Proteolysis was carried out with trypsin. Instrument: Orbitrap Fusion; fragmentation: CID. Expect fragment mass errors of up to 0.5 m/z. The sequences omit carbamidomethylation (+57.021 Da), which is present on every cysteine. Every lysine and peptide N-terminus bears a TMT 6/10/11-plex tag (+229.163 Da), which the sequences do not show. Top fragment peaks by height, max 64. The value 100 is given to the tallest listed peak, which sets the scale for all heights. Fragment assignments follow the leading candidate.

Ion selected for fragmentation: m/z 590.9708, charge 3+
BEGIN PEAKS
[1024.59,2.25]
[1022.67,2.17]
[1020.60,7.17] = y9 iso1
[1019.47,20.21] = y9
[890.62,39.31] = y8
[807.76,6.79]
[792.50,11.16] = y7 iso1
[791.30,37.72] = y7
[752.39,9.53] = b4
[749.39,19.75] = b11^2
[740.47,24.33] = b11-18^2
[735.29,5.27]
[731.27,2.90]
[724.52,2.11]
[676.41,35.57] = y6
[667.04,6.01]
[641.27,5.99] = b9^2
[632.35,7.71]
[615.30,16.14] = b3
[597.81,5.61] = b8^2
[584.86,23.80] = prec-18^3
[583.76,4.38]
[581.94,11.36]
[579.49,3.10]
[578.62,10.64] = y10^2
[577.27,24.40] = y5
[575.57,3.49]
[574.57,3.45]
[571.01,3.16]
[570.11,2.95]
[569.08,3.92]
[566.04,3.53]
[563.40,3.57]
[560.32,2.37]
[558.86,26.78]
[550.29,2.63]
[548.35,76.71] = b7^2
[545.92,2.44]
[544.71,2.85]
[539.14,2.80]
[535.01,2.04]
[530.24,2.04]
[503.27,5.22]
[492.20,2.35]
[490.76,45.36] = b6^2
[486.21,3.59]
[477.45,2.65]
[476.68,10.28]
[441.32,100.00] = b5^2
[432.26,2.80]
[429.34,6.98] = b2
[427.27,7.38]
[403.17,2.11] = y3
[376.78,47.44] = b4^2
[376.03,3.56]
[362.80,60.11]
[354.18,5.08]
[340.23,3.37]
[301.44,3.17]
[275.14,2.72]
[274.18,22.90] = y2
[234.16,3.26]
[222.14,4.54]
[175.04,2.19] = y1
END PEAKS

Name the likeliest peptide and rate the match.
AQWHEVDVSSEVR
Estimated confidence: 99%

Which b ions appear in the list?
b2, b3, b4, b5, b6, b7, b8, b9 and b11.

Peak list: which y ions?
y1, y2, y3, y5, y6, y7, y8, y9 and y10.